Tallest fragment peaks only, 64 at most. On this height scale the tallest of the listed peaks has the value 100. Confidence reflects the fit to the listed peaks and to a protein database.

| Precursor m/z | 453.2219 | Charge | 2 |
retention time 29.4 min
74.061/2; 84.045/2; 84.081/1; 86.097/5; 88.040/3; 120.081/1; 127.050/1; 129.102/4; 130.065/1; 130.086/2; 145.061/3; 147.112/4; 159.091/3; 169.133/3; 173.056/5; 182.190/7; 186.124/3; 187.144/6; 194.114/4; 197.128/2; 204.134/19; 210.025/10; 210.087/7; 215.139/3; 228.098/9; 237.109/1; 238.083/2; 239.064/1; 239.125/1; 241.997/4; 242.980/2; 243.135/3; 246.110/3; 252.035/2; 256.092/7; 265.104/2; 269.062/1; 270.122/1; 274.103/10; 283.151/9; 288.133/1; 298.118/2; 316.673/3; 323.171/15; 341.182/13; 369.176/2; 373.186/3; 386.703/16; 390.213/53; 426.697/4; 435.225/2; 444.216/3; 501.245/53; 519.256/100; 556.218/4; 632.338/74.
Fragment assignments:
- y1, 147.11
- y2, 204.13
- y3, 390.21
- y4, 519.26
- y5, 632.34
- y5++, 316.67
- b2, 173.06
- b3, 274.10
- y1-H2O, 129.10
- y1-NH3, 130.09
- y2-H2O, 186.12
- y3-NH3, 373.19
- y4-H2O, 501.25
- y7-H2O++, 386.70
- b3-H2O, 256.09
- b4-H2O, 369.18
- a1, 88.04
- a2, 145.06
- a3, 246.11
- parent-H2O++, 444.22
- TI-CO internal, 187.14
- TI-H2O internal, 197.13
- TI internal, 215.14
- IE internal, 243.14
- imm(T), 74.06
- imm(E-H2O), 84.05
- imm(K-NH3), 84.08
- imm(L/I), 86.10
- imm(W), 159.09
Rank 1: DGTIEWGK
Match confidence: firm
Chemical formula: C40H60N10O14; Theoretical neutral mass: 904.4290 Da; Mass error: +0.2 ppm; Intensity explained: 78%; Backbone bonds with an ion: 6 of 7; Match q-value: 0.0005; Stretches of unproven order: D1-G2

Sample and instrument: Proteins were subjected to digestion with trypsin. The spectra were recorded on Q Exactive.